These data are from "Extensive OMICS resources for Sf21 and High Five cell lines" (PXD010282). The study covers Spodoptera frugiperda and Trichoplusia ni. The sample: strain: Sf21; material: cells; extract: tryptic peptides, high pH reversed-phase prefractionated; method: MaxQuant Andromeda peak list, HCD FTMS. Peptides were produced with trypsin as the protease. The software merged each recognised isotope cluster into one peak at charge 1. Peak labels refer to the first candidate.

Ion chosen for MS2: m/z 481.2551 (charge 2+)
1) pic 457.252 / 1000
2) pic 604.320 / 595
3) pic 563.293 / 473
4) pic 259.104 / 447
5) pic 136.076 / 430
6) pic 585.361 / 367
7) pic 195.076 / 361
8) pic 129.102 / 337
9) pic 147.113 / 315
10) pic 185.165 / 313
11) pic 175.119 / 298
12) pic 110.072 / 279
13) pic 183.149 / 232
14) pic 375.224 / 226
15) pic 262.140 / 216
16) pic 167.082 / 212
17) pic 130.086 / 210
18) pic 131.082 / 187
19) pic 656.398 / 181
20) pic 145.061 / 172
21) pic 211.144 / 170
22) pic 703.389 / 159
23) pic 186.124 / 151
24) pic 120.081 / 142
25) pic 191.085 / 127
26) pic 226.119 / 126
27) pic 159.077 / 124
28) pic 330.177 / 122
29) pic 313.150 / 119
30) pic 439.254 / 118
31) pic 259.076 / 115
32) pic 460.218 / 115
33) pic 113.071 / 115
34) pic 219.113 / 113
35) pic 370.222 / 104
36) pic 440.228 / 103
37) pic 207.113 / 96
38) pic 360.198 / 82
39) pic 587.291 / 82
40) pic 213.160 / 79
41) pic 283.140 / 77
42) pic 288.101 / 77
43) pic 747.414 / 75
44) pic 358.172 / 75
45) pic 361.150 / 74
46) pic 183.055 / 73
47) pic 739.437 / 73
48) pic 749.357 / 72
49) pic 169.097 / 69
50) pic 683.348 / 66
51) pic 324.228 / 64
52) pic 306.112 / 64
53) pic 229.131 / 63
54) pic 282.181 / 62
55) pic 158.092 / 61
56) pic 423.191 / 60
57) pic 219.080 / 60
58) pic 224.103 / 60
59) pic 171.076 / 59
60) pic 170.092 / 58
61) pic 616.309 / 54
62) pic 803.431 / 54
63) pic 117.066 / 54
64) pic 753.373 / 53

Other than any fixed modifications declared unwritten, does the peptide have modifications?
Yes. To be listed: oxidation on M3.

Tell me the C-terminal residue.
K = lysine.

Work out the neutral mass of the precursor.
Result 960.496 Da; calc: (m/z − 1.00728) × 2.

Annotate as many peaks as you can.
147.11 y1 +K, 262.14 y2 +D, 375.22 y3 +L, 585.36 y5 +PI, 656.40 y6 +A, 803.43 y7 +M[Oxidation], 159.08 b2 +GT, 306.11 b3 +M[Oxidation], 587.29 b6 +API, 129.10 y1-H2O, 130.09 y1-NH3, 739.44 y7-CH4SO, 288.10 b3-H2O, 313.15 b4-CH4SO, 131.08 a2

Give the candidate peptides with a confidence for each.
GTM[Oxidation]APILDK - 99%

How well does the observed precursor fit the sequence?
The calculated m/z comes out at 481.2548, for an error of +0.7 ppm.

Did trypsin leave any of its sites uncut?
Zero missed sites.

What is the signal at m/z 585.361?
m/z 585.361 corresponds to y5, i.e. the last 5 residues (PILDK), charge 1+.